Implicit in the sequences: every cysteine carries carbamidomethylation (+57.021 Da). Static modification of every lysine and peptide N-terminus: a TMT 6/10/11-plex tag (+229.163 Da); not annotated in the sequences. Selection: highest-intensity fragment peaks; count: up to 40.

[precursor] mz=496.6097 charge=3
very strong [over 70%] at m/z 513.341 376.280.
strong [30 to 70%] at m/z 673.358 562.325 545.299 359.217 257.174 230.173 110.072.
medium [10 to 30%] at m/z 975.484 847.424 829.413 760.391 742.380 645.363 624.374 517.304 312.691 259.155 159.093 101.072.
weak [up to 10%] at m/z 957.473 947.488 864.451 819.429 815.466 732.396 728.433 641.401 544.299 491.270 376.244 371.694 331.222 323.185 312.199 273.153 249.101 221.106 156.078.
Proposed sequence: EWQSSQHK (confidence 99%)
Mods: only the fixed ones | Elemental formula: C60[13C]8H104N16[15N]2O19 | Backbone bonds with an ion: 7 of 7 | Protein: DUF4367 domain-containing protein (Dhaf_3810, B8FRR6) | Position in protein: 89-96 | Organism: Desulfitobacterium hafniense | Measured neutral mass: 1486.807 Da | Stretches of unproven order: none
Peak labels: 101.072: immonium Q, 110.072: immonium H, 159.093: immonium W, 230.173: cleaved tag, 257.174: y2^2, 312.691: y3-NH3^2, 331.222: a1, 359.217: b1, 376.280: y1, 513.341: y2, 517.304: a2, 545.299: b2, 624.374: y3-NH3, 641.401: y3, 645.363: a3, 673.358: b3, 728.433: y4, 732.396: a4, 742.380: b4-H2O, 760.391: b4, 815.466: y5, 819.429: a5, 829.413: b5-H2O, 847.424: b5, 947.488: a6, 957.473: b6-H2O, 975.484: b6

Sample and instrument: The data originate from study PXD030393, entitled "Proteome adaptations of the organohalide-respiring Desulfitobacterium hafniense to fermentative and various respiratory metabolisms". Organism: Desulfitobacterium hafniense DCB-2. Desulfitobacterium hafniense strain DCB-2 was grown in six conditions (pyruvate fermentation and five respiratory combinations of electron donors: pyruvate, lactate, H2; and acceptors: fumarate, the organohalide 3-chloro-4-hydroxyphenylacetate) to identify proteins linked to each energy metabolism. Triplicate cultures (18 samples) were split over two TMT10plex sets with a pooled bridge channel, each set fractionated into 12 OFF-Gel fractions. Conditions of this sample: strain: DCB-2; material: cells; extract: OFF-Gel peptide fraction; fraction: 10. Digested with trypsin. Acquired on Orbitrap Fusion Lumos with HCD.